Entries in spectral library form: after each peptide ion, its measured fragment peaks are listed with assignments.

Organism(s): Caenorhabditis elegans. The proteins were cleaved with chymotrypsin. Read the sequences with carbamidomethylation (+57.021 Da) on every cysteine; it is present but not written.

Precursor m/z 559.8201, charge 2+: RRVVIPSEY
- 955.57 100%
- 607.41 49% = b5-NH3
- 937.56 38% = b8
- 909.57 36% = a8
- 596.44 31% = a5
- 495.21 24% = y4
- 579.41 23%
- 129.10 23%
- 330.13 21%
- 182.08 20% = y1
- 110.07 20%
- 293.11 19% = y2-H2O
- 136.08 19% = immonium Y
- 624.43 16% = b5
- 494.32 16% = b4-NH3
- 201.09 16%
- 312.72 15% = b5^2
- 171.15 14%
- 808.52 13% = b7
- 790.51 13% = b7-H2O
- 173.09 12%
- 1059.59 12%
- 390.76 12%
- 314.14 11% = int. PSE
- 971.38 11%
- 120.08 10%
- 721.49 10% = b6
- 296.12 10% = int. PSE-H2O
- 920.53 8% = b8-NH3
- 185.09 8%
- 1100.62 8%
- 237.12 8%
- 477.19 7%
- 285.14 7%
- 165.05 7%
- 247.11 6%
- 217.08 6%
- 132.10 6%
- 511.35 6% = b4
- 413.77 6%
Chance of being right: 0.99

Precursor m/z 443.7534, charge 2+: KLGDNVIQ
- 147.08 100% = y1
- 129.10 88%
- 130.05 68% = y1-NH3
- 627.35 49% = b6
- 599.35 32% = a6
- 136.08 26%
- 230.11 26%
- 260.16 21% = y2
- 110.07 21%
- 528.28 20% = b5
- 511.25 19% = b5-NH3
- 386.17 18% = int. GDNV
- 358.17 17%
- 185.13 16%
- 120.08 15%
- 171.11 14%
- 173.13 13%
- 182.08 13%
- 499.25 13%
- 226.12 13%
- 610.32 13% = b6-NH3
- 313.15 12%
- 197.17 12%
- 183.15 12%
- 287.10 11% = int. GDN
- 201.12 11%
- 454.23 11%
- 157.13 10%
- 414.24 10% = b4
- 199.18 10%
- 143.12 9%
- 235.14 9%
- 188.07 9%
- 156.08 9%
- 608.29 9%
- 240.13 8%
- 344.16 8%
- 102.06 8%
- 226.16 8%
- 207.11 8%
Chance of being right: 0.99

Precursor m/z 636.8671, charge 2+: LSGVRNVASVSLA
- 1052.59 100% = b11-H2O
- 884.50 71% = b9
- 955.57 68% = a10
- 1070.60 67% = b11
- 866.49 66% = b9-H2O
- 173.13 60% = a2
- 797.46 56% = b8
- 201.12 51% = b2
- 1042.60 36% = a11
- 983.56 31% = b10
- 698.43 28% = a7
- 256.13 23% = int. SVS-H2O
- 769.47 23% = a8
- 203.14 23% = y2
- 726.43 21% = b7
- 939.50 18%
- 856.50 15% = a9
- 852.47 14%
- 684.38 14%
- 753.40 13%
- 937.56 13%
- 159.11 12% = int. SV-CO
- 187.11 12% = int. SV
- 771.41 11%
- 129.10 11%
- 442.75 8% = b9^2
- 666.37 8%
- 1026.60 8%
- 240.13 8% = b3-H2O
- 120.08 7%
- 953.52 7%
- 627.36 7% = b6
- 274.14 7% = int. SVS
- 1034.58 6%
- 513.32 6% = b5
- 543.29 6%
- 1040.58 6%
- 399.24 6% = b8^2
- 363.72 6% = b7^2
- 478.29 5%
Chance of being right: 0.99